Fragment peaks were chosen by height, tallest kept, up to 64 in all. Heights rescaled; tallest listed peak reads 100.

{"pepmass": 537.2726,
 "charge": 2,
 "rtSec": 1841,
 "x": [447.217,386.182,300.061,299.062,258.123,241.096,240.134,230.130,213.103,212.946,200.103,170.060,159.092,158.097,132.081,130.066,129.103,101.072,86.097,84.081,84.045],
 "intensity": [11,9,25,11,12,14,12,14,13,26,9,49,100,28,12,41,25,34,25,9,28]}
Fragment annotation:
447.217: y4
258.123: b2
386.182: b3
230.130: a2
84.045: immonium E-H2O
84.081: immonium K-NH3
86.097: immonium L/I
101.072: immonium Q
159.092: immonium W
Likeliest peptide: WAQIQKENG
Probability correct: 90%
PTMs: none | Calculated mass: 1072.5302 Da | Precursor mass error: +0.5 ppm | Share of listed intensity explained: 48% | Backbone bonds with an ion: 3 of 8 | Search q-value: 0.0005 | Neutral mass: 1072.531 Da

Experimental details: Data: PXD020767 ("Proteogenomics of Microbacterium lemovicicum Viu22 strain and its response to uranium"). The sample was prepared from Microbacterium sp. LEw-1055. Shotgun proteomics of the bacterium Microbacterium lemovicicum Viu22 exposed to 10 µM uranyl nitrate versus an untreated control, sampled at 30 min, 4 h and 24 h. Proteins were identified against a database derived from the strain's complete genome. Recorded for this sample: strain: Viu22. Protease for the digest: trypsin. The experiment used Q Exactive HF as its mass spectrometer.